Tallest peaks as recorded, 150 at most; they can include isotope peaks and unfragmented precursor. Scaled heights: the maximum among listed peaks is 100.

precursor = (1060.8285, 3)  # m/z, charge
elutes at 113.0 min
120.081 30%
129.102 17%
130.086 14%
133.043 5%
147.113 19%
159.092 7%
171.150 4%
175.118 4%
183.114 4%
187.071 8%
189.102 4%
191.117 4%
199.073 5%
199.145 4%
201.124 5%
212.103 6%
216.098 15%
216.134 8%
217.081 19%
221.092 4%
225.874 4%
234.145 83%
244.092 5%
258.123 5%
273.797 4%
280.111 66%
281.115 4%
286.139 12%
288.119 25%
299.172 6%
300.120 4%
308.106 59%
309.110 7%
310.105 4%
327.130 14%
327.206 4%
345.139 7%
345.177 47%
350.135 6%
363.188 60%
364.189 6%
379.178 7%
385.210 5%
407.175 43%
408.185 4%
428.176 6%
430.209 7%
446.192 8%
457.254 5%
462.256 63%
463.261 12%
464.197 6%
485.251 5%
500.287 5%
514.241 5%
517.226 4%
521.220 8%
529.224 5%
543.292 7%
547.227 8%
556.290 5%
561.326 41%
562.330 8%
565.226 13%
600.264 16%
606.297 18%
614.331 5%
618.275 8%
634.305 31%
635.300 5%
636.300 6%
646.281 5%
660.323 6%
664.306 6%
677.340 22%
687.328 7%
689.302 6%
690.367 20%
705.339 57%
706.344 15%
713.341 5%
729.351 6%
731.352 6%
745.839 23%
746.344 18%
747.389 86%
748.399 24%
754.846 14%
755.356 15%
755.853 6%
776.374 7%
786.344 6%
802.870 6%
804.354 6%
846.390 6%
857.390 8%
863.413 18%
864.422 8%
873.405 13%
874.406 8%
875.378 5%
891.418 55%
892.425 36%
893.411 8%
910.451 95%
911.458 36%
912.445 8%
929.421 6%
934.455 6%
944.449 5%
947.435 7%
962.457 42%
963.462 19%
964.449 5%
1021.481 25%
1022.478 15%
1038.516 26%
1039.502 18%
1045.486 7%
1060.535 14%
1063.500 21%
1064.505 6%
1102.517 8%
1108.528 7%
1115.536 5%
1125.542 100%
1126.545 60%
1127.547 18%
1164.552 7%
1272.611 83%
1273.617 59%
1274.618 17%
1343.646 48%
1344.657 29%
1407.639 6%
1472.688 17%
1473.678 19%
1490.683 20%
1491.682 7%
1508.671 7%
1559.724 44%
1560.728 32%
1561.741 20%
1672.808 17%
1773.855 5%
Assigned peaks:
| m/z | ion |
|---|---|
| 147.113 | y1 |
| 234.145 | y2 |
| 363.188 | y3 |
| 462.256 | y4 |
| 561.326 | y5 |
| 690.367 | y6 |
| 747.389 | y7 |
| 910.451 | y8 |
| 1038.516 | y9 |
| 1125.542 | y10 |
| 1272.611 | y11 |
| 1343.646 | y12 |
| 1472.688 | y13 |
| 1559.724 | y14 |
| 1672.808 | y15 |
| 1773.855 | y16 |
| 308.106 | b2 |
| 407.175 | b3 |
| 464.197 | b4 |
| 521.220 | b5 |
| 634.305 | b6 |
| 705.339 | b7 |
| 891.418 | b8 |
| 962.457 | b9 |
| 1063.500 | b10 |
| 1164.552 | b11 |
| 1407.639 | b13 |
| 1508.671 | b14 |
| 129.102 | y1-H2O |
| 130.086 | y1-NH3 |
| 216.134 | y2-H2O |
| 345.177 | y3-H2O |
| 1021.481 | y9-NH3 |
| 687.328 | b7-H2O |
| 873.405 | b8-H2O |
| 944.449 | b9-H2O |
| 1045.486 | b10-H2O |
| 1490.683 | b14-H2O |
| 133.043 | a1 |
| 280.111 | a2 |
| 379.178 | a3 |
| 677.340 | a7 |
| 934.455 | a9 |
| 171.150 | internal VV-CO |
| 183.114 | internal LS-H2O |
| 187.071 | internal GE |
| 199.073 | internal TD-H2O |
| 199.145 | internal VV |
| 201.124 | internal LS |
| 216.098 | internal SQ |
| 217.081 | internal TD |
| 221.092 | internal YG |
| 244.092 | internal DQ |
| 258.123 | internal AW |
| 286.139 | internal GEV |
| 288.119 | internal SEA |
| 299.172 | internal GGLA |
| 327.130 | internal TDQ-H2O |
| 327.206 | internal VGGL |
| 345.139 | internal TDQ |
| 350.135 | internal YGE |
| 385.210 | internal GEVV |
| 430.209 | internal AWAT |
| 120.081 | imm F |
| 159.092 | imm W |
| 281.115 | a2+i |
| 309.110 | b2+i |
| 364.189 | y3+i |
| 463.261 | y4+i |
| 562.330 | y5+i |
| 706.344 | b7+i |
| 748.399 | y7+i |
| 874.406 | b8-H2O+i |
| 892.425 | b8+i |
| 911.458 | y8+i |
| 963.462 | b9+i |
| 1022.478 | y9-NH3+i |
| 1064.505 | b10+i |
| 1126.545 | y10+i |
| 1127.547 | y10+2i |
| 1273.617 | y11+i |
| 1274.618 | y11+2i |
| 1344.657 | y12+i |
| 1491.682 | b14-H2O+i |
| 1560.728 | y14+i |
| 1561.741 | y14+2i |
Best candidate: C[+57.0215]FVGGLAWATTDQTLSEAFSQYGEVVESK
Conf.: 0.99
Calculated mass: 3179.4757 Da | Precursor mass error: -3.8 ppm | Intensity explained: 82% | Measured neutral mass: 3179.464 Da | Order not fixed by the main ion series: C1-F2, D12-Q13

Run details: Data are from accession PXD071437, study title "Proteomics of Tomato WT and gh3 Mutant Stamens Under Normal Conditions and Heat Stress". The sample under study is from Solanum lycopersicum. Experimental condition: strain: Micro-Tom; material: stamens from 10 mm floral buds. Proteins were digested with trypsin. The experiment used Q Exactive as its mass spectrometer.